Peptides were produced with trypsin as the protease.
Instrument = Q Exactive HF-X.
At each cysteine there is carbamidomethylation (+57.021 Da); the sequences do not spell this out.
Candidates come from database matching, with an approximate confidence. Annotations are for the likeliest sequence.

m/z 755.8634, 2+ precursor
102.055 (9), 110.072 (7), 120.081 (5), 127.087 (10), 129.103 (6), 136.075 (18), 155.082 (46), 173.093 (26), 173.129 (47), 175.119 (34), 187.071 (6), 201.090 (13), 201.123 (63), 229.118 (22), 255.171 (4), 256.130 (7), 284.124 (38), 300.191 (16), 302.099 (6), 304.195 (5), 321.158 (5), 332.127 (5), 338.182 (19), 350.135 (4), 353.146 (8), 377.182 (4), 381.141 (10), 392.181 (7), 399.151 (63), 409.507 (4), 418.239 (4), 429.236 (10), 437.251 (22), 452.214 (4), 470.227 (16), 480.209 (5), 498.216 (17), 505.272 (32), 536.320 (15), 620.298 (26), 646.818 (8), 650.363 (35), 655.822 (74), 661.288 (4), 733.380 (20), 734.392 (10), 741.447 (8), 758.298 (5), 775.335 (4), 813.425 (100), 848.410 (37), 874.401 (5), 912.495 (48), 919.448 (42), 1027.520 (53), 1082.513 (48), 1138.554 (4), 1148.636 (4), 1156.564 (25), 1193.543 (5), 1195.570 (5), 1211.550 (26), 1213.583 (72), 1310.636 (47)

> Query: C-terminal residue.
The residue is arginine (R).

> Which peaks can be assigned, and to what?
175.119 = y1 +R, 418.239 = y4 +GSV, 505.272 = y5 +S, 620.298 = y6 +D, 733.380 = y7 +I, 848.410 = y8 +D, 919.448 = y9 +A, 1082.513 = y10 +Y, 1211.550 = y11 +E, 1310.636 = y12 +V, 655.822 = y12^2, 201.123 = b2 +SI, 300.191 = b3 +V, 429.236 = b4 +E, 1193.543 = y11-H2O, 646.818 = y12-H2O^2, 173.129 = a2, 187.071 = int. AD, 229.118 = int. VE, 350.135 = int. YAD, 392.181 = int. VEY, 102.055 = imm. E, 136.075 = imm. Y

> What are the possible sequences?
SIVEYADIDSGSVR
Confidence: 90%

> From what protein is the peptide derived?
Uncharacterized protein (DPMN_184266, A0A9D4I679, Dreissena polymorpha), residues 2128 to 2141 (not unique: other genes encoding it, 1).